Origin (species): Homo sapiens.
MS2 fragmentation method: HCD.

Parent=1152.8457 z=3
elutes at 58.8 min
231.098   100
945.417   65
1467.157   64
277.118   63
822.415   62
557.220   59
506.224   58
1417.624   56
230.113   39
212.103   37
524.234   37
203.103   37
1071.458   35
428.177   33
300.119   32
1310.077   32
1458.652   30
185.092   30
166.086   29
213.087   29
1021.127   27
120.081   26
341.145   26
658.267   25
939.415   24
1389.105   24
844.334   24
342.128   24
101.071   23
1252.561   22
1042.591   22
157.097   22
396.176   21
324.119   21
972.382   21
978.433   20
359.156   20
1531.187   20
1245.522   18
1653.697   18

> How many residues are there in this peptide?
The peptide is 33 residues long.

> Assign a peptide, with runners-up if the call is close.
PSDQETGEQVSSPSSHPALHTTTEDSAGVQTEF - 99%

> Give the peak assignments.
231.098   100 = int. ET
945.417   65 = unknown
1467.157   64 = b29 2+
277.118   63 = y2-H2O
822.415   62 = unknown
557.220   59 = b5
506.224   58 = y4-H2O
1417.624   56 = b28 2+
230.113   39 = int. QT
212.103   37 = int. QT-H2O
524.234   37 = y4
203.103   37 = int. TT
1071.458   35 = b10
428.177   33 = b4
300.119   32 = b3
1310.077   32 = b25 2+
1458.652   30 = b29-NH3 2+
185.092   30 = b2
166.086   29 = y1
213.087   29 = int. ET-H2O
1021.127   27 = unknown
120.081   26 = immonium F
341.145   26 = int. QET-H2O
658.267   25 = b6
939.415   24 = unknown
1389.105   24 = b27 2+
844.334   24 = b8
342.128   24 = unknown
101.071   23 = immonium Q
1252.561   22 = b24 2+
1042.591   22 = unknown
157.097   22 = a2
396.176   21 = y3
324.119   21 = unknown
972.382   21 = b9
978.433   20 = unknown
359.156   20 = int. QET
1531.187   20 = b30 2+
1245.522   18 = b12
1653.697   18 = b16

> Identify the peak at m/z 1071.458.
m/z 1071.458 is b10: the first 10 residues (PSDQETGEQV), charge 1+.

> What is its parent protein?
Protein Niban 2 (NIBAN2, Q96TA1), residues 714 to 746.

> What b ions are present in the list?
b2, b3, b4, b5, b6, b8, b9, b10, b12, b16, b24, b25, b27, b28, b29 and b30.

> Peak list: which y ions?
y1, y3 and y4.